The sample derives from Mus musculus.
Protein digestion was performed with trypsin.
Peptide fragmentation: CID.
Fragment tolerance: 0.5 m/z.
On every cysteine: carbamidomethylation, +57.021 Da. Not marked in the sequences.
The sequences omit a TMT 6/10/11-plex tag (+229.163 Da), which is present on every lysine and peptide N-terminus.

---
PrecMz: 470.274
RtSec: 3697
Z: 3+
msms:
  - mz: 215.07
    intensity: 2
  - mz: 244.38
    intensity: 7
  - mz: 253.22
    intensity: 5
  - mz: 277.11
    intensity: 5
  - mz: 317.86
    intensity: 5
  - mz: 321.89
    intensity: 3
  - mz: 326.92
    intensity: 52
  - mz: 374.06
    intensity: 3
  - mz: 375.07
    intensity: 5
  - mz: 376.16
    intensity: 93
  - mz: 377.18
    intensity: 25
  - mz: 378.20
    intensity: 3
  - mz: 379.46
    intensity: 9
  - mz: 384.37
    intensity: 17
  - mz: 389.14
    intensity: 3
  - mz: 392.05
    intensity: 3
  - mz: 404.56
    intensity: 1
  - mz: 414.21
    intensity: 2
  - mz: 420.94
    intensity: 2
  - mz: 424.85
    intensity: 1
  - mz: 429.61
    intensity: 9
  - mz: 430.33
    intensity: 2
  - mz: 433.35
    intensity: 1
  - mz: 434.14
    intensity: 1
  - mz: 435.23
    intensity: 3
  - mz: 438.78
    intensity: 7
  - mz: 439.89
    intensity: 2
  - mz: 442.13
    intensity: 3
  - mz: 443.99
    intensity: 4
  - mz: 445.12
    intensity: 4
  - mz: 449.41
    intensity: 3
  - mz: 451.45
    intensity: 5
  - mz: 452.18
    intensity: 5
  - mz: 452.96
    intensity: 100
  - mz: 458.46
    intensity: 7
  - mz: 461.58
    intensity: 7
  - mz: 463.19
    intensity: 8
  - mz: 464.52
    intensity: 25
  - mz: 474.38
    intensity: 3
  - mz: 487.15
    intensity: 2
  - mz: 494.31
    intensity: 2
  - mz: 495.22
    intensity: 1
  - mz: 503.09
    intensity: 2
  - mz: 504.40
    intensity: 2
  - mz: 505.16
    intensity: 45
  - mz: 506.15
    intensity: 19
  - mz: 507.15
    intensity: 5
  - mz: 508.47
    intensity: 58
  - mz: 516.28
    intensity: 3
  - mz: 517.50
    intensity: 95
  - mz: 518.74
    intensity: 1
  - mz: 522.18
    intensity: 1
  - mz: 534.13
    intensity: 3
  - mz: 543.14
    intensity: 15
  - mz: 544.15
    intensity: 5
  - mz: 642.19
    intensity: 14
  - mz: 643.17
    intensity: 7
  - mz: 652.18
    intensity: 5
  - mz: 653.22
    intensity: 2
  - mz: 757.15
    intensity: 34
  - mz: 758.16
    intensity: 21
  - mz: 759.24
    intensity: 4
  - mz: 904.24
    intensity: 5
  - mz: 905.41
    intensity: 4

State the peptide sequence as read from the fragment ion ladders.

Since the precursor at m/z 470.274 has charge 3+, its neutral mass is 1407.800 Da.

y-ion series, C-terminus onward, starting at 19.018 (water plus a proton):
y1 376.16: +357.14 = K(+229.16)
y2 505.16: +129.00 = E
y3 652.18: +147.02 = F
The last y ion falls 756.63 short of MH+, which corresponds to a stretch of undetermined residues

Reading the b ions from the N-terminus, with a proton (1.007) as the start:
b? 543.14: +542.13 = a stretch of undetermined residues
b? 642.19: +99.05 = V
b? 757.15: +114.96 = D
b? 904.24: +147.09 = F
Beyond the last b ion, up to the whole peptide (MH+, less water): 486.56 = a gap, perhaps E + K(+229.16)

Result: [542.13 Da]VDFEK, incomplete where a mass is shown.

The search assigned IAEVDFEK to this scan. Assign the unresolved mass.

- (tmt)-IAE: calculated 542.327, observed 542.13
Peptide mass: 1407.802 Da (calculated).

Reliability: very high, 99%
Matched peaks:
y1	376.16
y1 isotope	377.18
b5++	379.46
y4++	384.37
b6++	452.96
precursor-H2O+++	464.52
y2	505.16
y2 isotope	506.15
b7++	517.50
b3	543.14
b3 isotope	544.15
b4	642.19
b4 isotope	643.17
y3	652.18
y3 isotope	653.22
b5	757.15
b5 isotope	758.16
b6	904.24